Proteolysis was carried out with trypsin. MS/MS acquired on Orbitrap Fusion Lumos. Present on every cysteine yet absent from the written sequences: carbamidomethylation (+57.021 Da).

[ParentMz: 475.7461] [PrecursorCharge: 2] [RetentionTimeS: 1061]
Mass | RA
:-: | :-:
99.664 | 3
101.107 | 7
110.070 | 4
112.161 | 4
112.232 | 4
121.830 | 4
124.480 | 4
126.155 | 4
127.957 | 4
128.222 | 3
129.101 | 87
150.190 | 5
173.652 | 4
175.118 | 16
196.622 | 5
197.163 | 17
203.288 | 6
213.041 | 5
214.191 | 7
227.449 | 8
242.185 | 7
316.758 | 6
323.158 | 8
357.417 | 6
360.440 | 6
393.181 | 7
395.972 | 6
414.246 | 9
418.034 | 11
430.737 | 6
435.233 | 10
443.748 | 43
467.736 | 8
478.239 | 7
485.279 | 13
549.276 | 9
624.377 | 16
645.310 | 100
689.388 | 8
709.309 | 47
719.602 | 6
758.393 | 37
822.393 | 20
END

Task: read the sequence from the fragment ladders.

For precursor m/z 475.7461 and charge 2+: neutral mass 949.478 Da.

y ions read from the C-terminal end; the starting point is water plus a proton (19.018):
y1 175.118: +156.100 = R
y? 478.239: +303.121 = a mass that would fit M(+15.99) + R
y? 549.276: +71.037 = A
y? 709.309: +160.033 = C(+57.02)
y? 822.393: +113.084 = L/I
From the last y ion up to MH+: 128.09 = K

Partial sequence: KLCA[gap 303.121]R. Any L could be I.

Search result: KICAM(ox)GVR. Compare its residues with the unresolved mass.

- M(ox)GV: calculated 303.125, observed 303.121
Whole peptide: calculated 949.484 Da, measured 949.478.

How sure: almost certain, 99%
Fragment annotation: {"175.118": "y1", "478.239": "y4", "549.276": "y5", "709.309": "y6", "822.393": "y7", "242.185": "b2", "414.246": "y4-CH4SO", "485.279": "y5-CH4SO", "645.310": "y6-CH4SO", "758.393": "y7-CH4SO", "101.107": "a1", "214.191": "a2", "443.748": "prec-CH4SO^2"}